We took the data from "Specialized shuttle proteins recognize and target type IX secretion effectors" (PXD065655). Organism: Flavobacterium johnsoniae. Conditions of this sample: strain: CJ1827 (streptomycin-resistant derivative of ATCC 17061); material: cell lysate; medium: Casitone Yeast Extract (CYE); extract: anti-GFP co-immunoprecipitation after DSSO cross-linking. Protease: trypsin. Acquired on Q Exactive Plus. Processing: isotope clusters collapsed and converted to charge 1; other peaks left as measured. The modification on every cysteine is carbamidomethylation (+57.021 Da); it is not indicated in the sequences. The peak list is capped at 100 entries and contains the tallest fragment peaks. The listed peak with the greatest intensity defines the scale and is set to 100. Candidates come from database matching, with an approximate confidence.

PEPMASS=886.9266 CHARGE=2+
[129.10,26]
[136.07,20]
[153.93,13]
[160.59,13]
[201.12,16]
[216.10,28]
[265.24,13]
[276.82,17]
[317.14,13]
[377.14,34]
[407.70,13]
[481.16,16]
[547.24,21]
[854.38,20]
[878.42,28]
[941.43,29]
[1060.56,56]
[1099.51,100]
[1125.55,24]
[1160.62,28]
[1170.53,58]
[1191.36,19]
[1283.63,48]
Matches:
  DGGFILAGTSSSGNSFQK [90%]
Chemical formula: C76H117N21O28 | Precursor error: +0.5 ppm | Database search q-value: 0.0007 | Observed mass: 1771.839 Da | Order not shown by the fragments: D1-F4, G8-T9, S10-K18
Annotation:
- y11, 1099.51
- y12, 1170.53
- y13, 1283.63
- b4, 377.14
- y9, 941.43
- precursor-NH3++, 878.42
- y1-H2O, 129.10
- internal-AGTS, 317.14